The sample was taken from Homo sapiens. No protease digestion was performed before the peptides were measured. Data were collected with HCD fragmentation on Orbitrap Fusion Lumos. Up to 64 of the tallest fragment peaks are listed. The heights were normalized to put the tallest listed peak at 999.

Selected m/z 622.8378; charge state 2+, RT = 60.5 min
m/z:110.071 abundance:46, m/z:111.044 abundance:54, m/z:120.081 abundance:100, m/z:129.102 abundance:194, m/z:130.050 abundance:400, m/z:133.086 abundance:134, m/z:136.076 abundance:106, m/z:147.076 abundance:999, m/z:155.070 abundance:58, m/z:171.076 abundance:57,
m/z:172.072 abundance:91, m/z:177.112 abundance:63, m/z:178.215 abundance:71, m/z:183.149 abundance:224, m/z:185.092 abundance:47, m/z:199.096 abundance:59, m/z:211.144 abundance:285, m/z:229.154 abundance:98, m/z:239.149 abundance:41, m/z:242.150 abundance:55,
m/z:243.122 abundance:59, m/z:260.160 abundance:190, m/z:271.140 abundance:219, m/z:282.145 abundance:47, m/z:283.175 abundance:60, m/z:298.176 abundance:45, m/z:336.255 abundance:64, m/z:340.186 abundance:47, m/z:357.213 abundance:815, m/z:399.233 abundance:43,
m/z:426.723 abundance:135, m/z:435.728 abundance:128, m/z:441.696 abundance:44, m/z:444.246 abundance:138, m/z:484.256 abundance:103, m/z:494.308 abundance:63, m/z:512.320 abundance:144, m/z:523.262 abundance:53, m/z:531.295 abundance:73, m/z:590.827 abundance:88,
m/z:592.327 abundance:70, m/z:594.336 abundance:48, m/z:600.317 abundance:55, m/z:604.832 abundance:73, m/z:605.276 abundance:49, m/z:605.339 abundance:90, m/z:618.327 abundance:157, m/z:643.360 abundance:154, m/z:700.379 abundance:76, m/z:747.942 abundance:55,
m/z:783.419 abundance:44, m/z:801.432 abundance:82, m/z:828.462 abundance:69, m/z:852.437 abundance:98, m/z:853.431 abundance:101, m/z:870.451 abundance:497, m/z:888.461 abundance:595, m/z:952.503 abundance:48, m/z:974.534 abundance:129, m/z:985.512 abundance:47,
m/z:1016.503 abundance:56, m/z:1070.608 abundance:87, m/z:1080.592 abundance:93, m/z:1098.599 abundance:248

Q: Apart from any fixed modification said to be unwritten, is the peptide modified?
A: Nope.

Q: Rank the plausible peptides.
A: NGVKIMGTSPLQ, 0.99

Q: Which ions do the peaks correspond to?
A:
147.076,y1
357.213,y3
888.461,b9
870.451,b9-H2O
130.050,y1-NH3
211.144,int. PL
1098.599,b11
183.149,int. PL-CO
271.140,b3
260.160,y2
643.360,b6
512.320,b5
444.246,y4
974.534,y9
435.728,b9-H2O^2
484.256,b10-H2O^2
1080.592,b11-H2O
172.072,b2
1070.608,a11
801.432,b8
700.379,b7
494.308,b5-H2O
242.150,y2-H2O
985.512,b10
340.186,y3-NH3
185.092,int. SP
298.176,int. SPL
783.419,b8-H2O
399.233,b4